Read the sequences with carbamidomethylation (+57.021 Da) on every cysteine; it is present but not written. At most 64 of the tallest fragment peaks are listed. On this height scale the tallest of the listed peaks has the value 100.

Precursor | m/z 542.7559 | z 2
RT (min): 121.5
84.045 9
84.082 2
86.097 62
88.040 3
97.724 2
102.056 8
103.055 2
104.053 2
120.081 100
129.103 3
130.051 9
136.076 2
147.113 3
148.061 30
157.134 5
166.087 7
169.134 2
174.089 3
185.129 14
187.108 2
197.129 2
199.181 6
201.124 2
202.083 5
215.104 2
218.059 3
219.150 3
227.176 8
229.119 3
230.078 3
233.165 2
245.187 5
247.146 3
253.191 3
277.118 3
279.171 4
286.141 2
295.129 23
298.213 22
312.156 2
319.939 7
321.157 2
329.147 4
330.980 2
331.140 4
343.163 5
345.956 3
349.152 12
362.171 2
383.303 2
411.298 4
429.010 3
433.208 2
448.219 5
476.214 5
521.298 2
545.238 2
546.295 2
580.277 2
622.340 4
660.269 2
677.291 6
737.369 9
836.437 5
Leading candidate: NSFVNDIFE
Conf.: near certain
Mods: none
Elemental formula: C49H69N11O17
Calculated mass: 1083.4873 Da
Precursor mass error: +9.2 ppm
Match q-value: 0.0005
Measured neutral mass: 1083.497 Da
Order not fixed by the main ion series: N1-S2, N5-D6
Ion assignments: 148.061 = y1, 295.129 = y2, 202.083 = b2, 349.152 = b3, 448.219 = b4, 677.291 = b6, 130.051 = y1-H2O, 277.118 = y2-H2O, 331.140 = b3-H2O, 545.238 = b5-NH3, 660.269 = b6-NH3, 174.089 = a2, 321.157 = a3, 201.124 = int. DI-CO, 219.150 = int. FV-CO, 229.119 = int. DI, 230.078 = int. ND, 247.146 = int. FV, 329.147 = int. VND, 343.163 = int. NDI, 476.214 = int. FVND, 84.045 = imm(E-H2O), 86.097 = imm(L/I), 88.040 = imm(D), 102.056 = imm(E), 120.081 = imm(F)

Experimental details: Taxon: Nematostella vectensis. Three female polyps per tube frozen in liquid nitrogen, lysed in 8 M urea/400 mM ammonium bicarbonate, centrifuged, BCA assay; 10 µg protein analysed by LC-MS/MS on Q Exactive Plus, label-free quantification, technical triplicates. Conditions of this sample: material: whole polyps (3 females pooled); strain: North Carolina population; treatment: control (20 °C, normal conditions). Proteolytic enzyme: trypsin. Dissociation method: HCD.